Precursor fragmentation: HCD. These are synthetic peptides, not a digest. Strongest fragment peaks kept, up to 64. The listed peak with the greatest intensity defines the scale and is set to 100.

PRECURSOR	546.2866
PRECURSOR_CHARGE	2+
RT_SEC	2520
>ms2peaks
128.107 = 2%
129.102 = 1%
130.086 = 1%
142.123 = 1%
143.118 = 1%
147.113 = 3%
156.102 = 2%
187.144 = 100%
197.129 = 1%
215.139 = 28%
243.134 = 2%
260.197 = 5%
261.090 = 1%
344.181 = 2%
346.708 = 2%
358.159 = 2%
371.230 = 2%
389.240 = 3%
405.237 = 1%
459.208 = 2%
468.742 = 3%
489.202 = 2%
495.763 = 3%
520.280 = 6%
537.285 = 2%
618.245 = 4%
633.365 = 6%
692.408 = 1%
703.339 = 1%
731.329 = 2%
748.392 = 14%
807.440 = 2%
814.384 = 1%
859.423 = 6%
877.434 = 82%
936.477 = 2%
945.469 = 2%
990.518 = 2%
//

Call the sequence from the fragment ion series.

The 2+ precursor ion, m/z 546.2866, has neutral mass 1090.559 Da.

Reading from the C-terminal end, the y series starts at water plus a proton (19.018):
y1 147.113: +128.095 = K
y2 260.197: +113.084 = L/I
y3 389.240: +129.043 = E
y4 520.280: +131.040 = M
y5 633.365: +113.085 = L/I
y6 748.392: +115.027 = D
y7 877.434: +129.042 = E
y8 990.518: +113.084 = L/I
What remains between the final y ion and the whole peptide (MH+)? 101.05 = T

b series, reading in from the N-terminus, initial value a proton (1.007):
b2 215.139: +214.132 = perhaps L/I + T (order unknown)
b3 344.181: +129.042 = E
b4 459.208: +115.027 = D
b6 703.339: +244.131 = perhaps F + P, or L/I + M (order unknown)
b8 945.469: +242.130 = perhaps E + L/I, or K + N (order unknown)
Last b -> MH+ - H2O (whole peptide): 128.09 = K

Sequence matched: TIEDIMELK (theoretical mass 1090.558 Da). The mass differences alone cannot distinguish L from I.

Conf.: 0.99
Fragment assignments:
187.144,a2
877.434,y7
215.139,b2
748.392,y6
633.365,y5
859.423,y7-H2O
520.280,y4
260.197,y2
389.240,y3
147.113,y1
495.763,y8++
459.208,b4
537.285,p-H2O++
344.181,b3
990.518,y8
945.469,b8
358.159,internal IED
489.202,internal EDIM
243.134,internal IE
371.230,y3-H2O
129.102,y1-H2O
130.086,y1-NH3
197.129,b2-H2O
261.090,internal ME
703.339,b6